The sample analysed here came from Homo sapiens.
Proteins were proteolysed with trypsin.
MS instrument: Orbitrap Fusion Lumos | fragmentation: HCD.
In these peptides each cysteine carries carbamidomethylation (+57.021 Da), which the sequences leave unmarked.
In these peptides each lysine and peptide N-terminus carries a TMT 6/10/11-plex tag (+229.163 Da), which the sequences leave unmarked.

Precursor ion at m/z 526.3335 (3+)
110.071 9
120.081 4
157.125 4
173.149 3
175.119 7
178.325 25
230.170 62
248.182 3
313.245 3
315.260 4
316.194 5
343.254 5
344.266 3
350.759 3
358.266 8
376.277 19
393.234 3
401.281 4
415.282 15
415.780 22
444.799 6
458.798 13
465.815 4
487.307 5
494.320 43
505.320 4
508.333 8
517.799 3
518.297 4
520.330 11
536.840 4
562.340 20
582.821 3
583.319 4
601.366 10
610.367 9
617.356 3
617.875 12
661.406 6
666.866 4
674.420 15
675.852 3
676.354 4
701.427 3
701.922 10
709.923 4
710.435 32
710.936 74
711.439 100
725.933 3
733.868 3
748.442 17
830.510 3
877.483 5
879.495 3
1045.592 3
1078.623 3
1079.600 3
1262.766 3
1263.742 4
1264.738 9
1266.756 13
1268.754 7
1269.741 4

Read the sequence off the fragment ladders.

Precursor (3+) at m/z 526.3335: neutral mass 1575.979 Da.

The y series goes from the C-terminus, and its starting value is water plus a proton (19.018):
y1 376.277: +357.259 = K(+229.16)
y2 505.320: +129.043 = E
y3 562.340: +57.020 = G
y4 661.406: +99.066 = V
y5 748.442: +87.036 = S
y6 877.483: +129.041 = E
MH+ minus the last y ion: 699.50 = a gap, perhaps K(+229.16) + L/I, after taking off the terminal +229.16

Partial sequence: [699.50 Da]ESVGEK.

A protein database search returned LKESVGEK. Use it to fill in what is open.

Gap 699.50 -> (+229.16)-LK(+229.16) (699.505)
Calculated mass 1575.980 Da; observed 1575.979 Da.

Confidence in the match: 99%
Matched peaks: 376.277 -> y1, 505.320 -> y2, 562.340 -> y3, 661.406 -> y4, 748.442 -> y5, 877.483 -> y6, 617.875 -> y7^2, 343.254 -> b1, 350.759 -> b2^2, 415.282 -> b3^2, 458.798 -> b4^2, 508.333 -> b5^2, 536.840 -> b6^2, 601.366 -> b7^2, 358.266 -> y1-H2O, 487.307 -> y2-H2O, 315.260 -> a1, 520.330 -> precursor-H2O^3, 230.170 -> whole tag